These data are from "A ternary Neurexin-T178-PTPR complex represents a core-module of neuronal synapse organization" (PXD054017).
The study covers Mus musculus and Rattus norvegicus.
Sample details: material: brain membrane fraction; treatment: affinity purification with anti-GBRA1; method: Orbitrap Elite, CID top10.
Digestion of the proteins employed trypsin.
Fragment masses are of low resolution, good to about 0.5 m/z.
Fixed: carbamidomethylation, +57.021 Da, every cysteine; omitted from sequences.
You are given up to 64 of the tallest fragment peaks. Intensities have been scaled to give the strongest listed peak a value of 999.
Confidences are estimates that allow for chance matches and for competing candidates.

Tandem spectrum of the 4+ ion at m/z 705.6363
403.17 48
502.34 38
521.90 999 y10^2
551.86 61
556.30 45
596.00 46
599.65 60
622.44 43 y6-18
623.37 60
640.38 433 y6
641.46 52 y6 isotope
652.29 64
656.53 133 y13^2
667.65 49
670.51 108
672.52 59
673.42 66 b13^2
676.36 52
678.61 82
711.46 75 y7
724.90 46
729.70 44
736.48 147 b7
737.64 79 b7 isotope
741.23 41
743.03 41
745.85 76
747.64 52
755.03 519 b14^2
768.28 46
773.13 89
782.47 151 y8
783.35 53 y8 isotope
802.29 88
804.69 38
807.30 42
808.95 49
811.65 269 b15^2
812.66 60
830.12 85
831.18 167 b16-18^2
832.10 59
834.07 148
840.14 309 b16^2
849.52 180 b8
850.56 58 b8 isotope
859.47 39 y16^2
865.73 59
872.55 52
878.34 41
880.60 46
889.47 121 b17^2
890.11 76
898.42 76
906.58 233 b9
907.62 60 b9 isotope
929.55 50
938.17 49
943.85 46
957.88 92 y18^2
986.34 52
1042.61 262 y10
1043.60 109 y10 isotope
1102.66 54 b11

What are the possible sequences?
VPLPSEILGPVDQYLGVPYAAPPIGEK
Conf.: high, 99%